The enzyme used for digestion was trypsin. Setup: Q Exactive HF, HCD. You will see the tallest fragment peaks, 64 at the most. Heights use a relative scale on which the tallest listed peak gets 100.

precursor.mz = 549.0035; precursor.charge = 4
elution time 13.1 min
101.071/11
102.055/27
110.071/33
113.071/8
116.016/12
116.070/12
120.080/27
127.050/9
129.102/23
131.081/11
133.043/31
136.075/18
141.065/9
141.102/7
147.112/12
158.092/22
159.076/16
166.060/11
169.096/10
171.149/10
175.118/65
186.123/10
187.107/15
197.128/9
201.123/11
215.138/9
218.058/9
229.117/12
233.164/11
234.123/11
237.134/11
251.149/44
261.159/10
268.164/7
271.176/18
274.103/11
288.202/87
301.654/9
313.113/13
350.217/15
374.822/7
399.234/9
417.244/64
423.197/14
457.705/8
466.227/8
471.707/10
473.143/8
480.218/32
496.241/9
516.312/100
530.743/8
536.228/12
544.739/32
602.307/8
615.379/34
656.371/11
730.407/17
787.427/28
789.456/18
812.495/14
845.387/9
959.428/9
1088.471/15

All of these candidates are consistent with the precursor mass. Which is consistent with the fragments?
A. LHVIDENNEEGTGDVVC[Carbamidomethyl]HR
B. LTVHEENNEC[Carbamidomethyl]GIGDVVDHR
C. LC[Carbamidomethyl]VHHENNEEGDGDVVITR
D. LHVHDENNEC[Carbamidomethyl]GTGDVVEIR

D, namely LHVHDENNEC[Carbamidomethyl]GTGDVVEIR. For the b and y ions, the match counts are 3 for A, 2 for B, 2 for C and 17 for D.

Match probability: 0.99
Annotated peaks:
ion	m/z
y1 +R	175.12
y2 +I	288.20
y3 +E	417.24
y4 +V	516.31
y5 +V	615.38
y6 +D	730.41
y7 +G	787.43
b2 +LH	251.15
b3 +V	350.22
b5 +HD	602.31
b5^2	301.65
b7 +EN	845.39
b7^2	423.20
b8 +N	959.43
b8^2	480.22
b9 +E	1088.47
b9^2	544.74
y1-17	158.09
y2-17	271.18
y3-18	399.23
b8-17^2	471.71
b9-17^2	536.23
GT-28 internal	131.08
GT-18 internal	141.07
GT internal	159.08
VE-28 internal	201.12
C[Carbamidomethyl]G internal	218.06
VE internal	229.12
HV internal	237.13
TGD internal	274.10
immonium E	102.06
immonium H	110.07
immonium C(cam)	133.04